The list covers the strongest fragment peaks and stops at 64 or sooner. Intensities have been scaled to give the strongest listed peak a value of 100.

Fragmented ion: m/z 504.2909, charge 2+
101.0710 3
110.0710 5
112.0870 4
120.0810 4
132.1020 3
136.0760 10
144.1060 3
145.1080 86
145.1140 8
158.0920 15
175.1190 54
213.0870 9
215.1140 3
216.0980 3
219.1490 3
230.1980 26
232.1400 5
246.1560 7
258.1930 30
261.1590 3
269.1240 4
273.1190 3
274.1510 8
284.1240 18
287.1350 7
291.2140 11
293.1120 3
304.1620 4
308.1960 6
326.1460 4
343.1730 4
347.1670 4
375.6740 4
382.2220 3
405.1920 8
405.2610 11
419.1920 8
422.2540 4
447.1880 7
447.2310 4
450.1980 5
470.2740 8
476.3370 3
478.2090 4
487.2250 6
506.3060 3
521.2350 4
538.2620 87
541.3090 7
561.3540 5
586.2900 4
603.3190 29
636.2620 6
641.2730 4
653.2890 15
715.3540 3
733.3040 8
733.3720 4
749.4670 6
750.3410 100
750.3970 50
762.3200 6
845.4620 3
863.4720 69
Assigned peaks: {"y1": 175.12, "y2": 232.14, "y4": 447.23, "y6": 603.32, "b1": 258.19, "b2": 405.26, "b4": 561.35, "y1-NH3": 158.09, "y2-NH3": 215.11, "y3-NH3": 343.17, "y5-NH3": 487.23, "y6-NH3": 586.29, "a1": 230.20, "a3": 476.34, "int GSQ": 273.12, "immonium Q": 101.07, "immonium R-NH3": 112.09, "immonium F": 120.08, "cleaved tag": 145.11}
Putative peptide: [+144.1021]-IFVGSQGR, 99%
Calculated mass: 1006.5682 Da
Precursor error: -0.9 ppm
Intensity explained: 35%
Bonds covered: 5 of 7
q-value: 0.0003
Source protein: Dynein axonemal heavy chain 8 (Dnah8, Q91XQ0)
Residues the ladder does not order: V3-G4, S5-Q6

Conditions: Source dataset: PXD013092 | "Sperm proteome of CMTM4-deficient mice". Sample organism: Mus musculus. Sample conditions: material: sperm; itraq mix: Cmtm4 knockout and wild type. Protein cleavage by trypsin. Instrument = Q Exactive.